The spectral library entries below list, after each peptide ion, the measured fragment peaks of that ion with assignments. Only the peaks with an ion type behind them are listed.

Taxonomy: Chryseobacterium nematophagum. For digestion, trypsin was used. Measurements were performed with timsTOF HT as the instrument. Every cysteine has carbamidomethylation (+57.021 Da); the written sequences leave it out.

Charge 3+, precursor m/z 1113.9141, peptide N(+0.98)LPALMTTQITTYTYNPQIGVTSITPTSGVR
397.209 98 b(4)
495.292 136 int. PQIGV
510.296 164 b(5)
616.341 565 y(6)
641.327 150 b(6)
717.388 670 y(7)
742.386 166 b(7)
813.942 103 y(16)^2
814.445 191 y(16)^2 M+1
825.430 87 b(8)-H2O
830.479 369 y(8)
843.434 112 b(8)
917.512 252 y(9)
953.476 91 b(9)-H2O
971.490 173 b(9)
1018.549 357 y(10)
1117.630 78 y(11)
1174.640 643 y(12)
1350.201 118 y(25)^2
1431.700 75 b(13)-H2O
1449.715 82 b(13)
1512.838 999 y(15)
1695.850 89 b(15)-H2O
1789.928 80 y(17)
1890.996 202 y(18)
2138.108 79 y(20)-NH3
2155.107 161 y(20)
2166.088 470 b(19)
2223.103 178 b(20)
2256.145 240 y(21)
2497.297 160 y(23)
2605.326 88 b(24)-H2O
2830.426 122 y(26)
3093.573 302 y(29)-H2O
Conf.: probable, 90%

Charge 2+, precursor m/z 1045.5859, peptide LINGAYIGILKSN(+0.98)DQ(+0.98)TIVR
274.191 13 y(2)
451.267 27 b(5)-H2O
488.311 10 y(4)
604.348 12 a(6)
632.351 12 b(6)
671.377 23 b(13)-NH3^2
673.366 19 y(12)^2
728.404 24 b(7)-NH3
802.442 15 b(8)
803.447 15 b(8) M+1
915.520 14 b(9)
934.459 17 y(8)
989.052 31 y(18)^2
1175.627 23 y(10)
1345.731 20 y(12)
1863.993 90 y(17)
2090.152 999 p
Conf.: probable, 90%